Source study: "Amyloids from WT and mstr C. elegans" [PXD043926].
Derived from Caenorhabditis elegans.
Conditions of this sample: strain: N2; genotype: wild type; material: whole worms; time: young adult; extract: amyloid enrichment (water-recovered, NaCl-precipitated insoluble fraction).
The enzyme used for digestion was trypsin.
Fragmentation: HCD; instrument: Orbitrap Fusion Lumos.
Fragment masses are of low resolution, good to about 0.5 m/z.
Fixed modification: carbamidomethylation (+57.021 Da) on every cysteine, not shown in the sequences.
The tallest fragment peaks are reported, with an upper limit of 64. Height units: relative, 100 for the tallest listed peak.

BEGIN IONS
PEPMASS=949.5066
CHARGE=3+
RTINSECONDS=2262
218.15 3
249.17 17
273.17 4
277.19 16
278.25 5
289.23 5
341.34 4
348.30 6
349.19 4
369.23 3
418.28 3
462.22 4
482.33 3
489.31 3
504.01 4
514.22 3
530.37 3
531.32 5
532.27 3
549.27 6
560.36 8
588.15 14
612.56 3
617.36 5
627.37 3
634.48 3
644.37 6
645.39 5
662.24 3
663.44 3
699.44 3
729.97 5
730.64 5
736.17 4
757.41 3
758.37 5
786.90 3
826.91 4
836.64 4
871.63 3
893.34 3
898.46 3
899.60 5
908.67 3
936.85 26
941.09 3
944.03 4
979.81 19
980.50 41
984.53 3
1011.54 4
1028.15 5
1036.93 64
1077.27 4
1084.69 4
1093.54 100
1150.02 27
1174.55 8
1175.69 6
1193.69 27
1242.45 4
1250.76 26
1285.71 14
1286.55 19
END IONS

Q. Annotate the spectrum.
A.
* 218.15 = y2
* 249.17 = a2
* 277.19 = b2
* 289.23 = y3
* 348.30 = b3
* 462.22 = b4
* 489.31 = y5
* 531.32 = b5-H2O
* 549.27 = b5
* 560.36 = y6
* 588.15 = y12++
* 644.37 = b6-H2O
* 729.97 = y15++
* 757.41 = b7-H2O
* 936.85 = y19++
* 979.81 = y20++
* 980.50 = y10
* 1036.93 = y21++
* 1093.54 = y22++
* 1150.02 = y23++
* 1174.55 = y12
* 1175.69 = y12 isotope
* 1285.71 = y26++

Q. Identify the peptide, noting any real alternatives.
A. LYANSILLSGNEIGRAPPSFADASIAAK
Match probability: 99%

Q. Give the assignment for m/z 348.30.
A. The ion b3 accounts for m/z 348.30: the first 3 residues (LYA), charge 1+.